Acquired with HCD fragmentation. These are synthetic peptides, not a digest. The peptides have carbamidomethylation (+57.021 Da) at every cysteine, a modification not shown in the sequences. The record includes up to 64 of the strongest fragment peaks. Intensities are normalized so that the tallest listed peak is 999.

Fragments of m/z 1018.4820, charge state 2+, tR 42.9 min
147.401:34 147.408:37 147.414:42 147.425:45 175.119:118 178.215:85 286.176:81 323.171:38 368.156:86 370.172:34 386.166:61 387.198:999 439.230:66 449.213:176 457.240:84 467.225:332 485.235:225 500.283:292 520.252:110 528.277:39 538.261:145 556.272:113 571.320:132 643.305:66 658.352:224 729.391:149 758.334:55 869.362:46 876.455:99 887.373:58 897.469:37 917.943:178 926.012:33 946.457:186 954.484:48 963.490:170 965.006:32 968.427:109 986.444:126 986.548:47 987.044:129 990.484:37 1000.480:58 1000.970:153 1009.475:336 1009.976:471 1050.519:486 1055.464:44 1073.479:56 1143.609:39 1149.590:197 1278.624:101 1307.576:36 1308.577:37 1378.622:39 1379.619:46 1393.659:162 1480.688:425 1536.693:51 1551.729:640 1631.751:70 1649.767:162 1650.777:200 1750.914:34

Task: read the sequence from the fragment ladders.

Precursor m/z = 1018.4820, charge = 2+, neutral mass = 2034.949 Da.

For the y series, read from the C-terminus and start from water plus a proton (19.018):
y1 175.119: +156.101 = R
y3 387.198: +212.079 = tentatively D + P, order unknown
y4 500.283: +113.085 = L/I
y5 571.320: +71.037 = A
y6 658.352: +87.032 = S
y7 729.391: +71.039 = A
y8 876.455: +147.064 = F
y9 963.490: +87.035 = S
y10 1050.519: +87.029 = S
y11 1149.590: +99.071 = V
y12 1278.624: +129.034 = E
y13 1393.659: +115.035 = D
y14 1480.688: +87.029 = S
y15 1551.729: +71.041 = A
Remainder from the last y ion to MH+: 484.23 = a gap that this step does not resolve

b ladder, read from the N-terminal end, beginning with a proton (1.007):
b? 386.166: +385.159 = a gap that this step does not resolve
b? 485.235: +99.069 = V
b? 556.272: +71.037 = A
b? 643.305: +87.033 = S
b? 758.334: +115.029 = D
b? 887.373: +129.039 = E
b? 986.444: +99.071 = V
b? 1073.479: +87.035 = S
b? 1307.576: +234.097 = tentatively A + Y, or F + S, or H + P, order unknown
b? 1378.622: +71.046 = A
b? 1536.693: +158.071 = tentatively A + S, or G + T, order unknown
b? 1649.767: +113.074 = L/I
What is left from the last b ion to MH+ less water: 368.18 = a gap that this step does not resolve

Partial sequence: {385.159}VASDEVSSFASAL{212.079}R. Leu and Ile weigh the same, so both are written L.

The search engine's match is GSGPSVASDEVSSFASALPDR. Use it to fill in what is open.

- GSGPS: calculated 385.160, observed 385.159
- PD: calculated 212.080, observed 212.079
The peptide's calculated mass is 2034.949 Da.

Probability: 99%
Ion assignments: 387.198 -> y3, 1551.729 -> y15, 1050.519 -> y10, 1009.976 -> p-17(2+), 1480.688 -> y14, 1009.475 -> p-18(2+), 467.225 -> b6-18, 500.283 -> y4, 485.235 -> b6, 658.352 -> y6, 1650.777 -> b18 M+1, 1149.590 -> y11, 946.457 -> y19(2+), 917.943 -> y18(2+), 963.490 -> y9, 1393.659 -> y13, 1649.767 -> b18, 729.391 -> y7, 538.261 -> b7-18, 571.320 -> y5, 986.444 -> b11, 175.119 -> y1, 556.272 -> b7, 968.427 -> b11-18, 1278.624 -> y12, 876.455 -> y8, 368.156 -> b5-18, 457.240 -> a6, 1631.751 -> b18-18, 643.305 -> b8, 386.166 -> b5, 887.373 -> b10, 1073.479 -> b12, 758.334 -> b9, 1536.693 -> b17, 869.362 -> b10-18, 1379.619 -> b15 M+1, 1055.464 -> b12-18, 528.277 -> a7, 1378.622 -> b15, 1308.577 -> b14 M+1, 1307.576 -> b14, 370.172 -> y3-17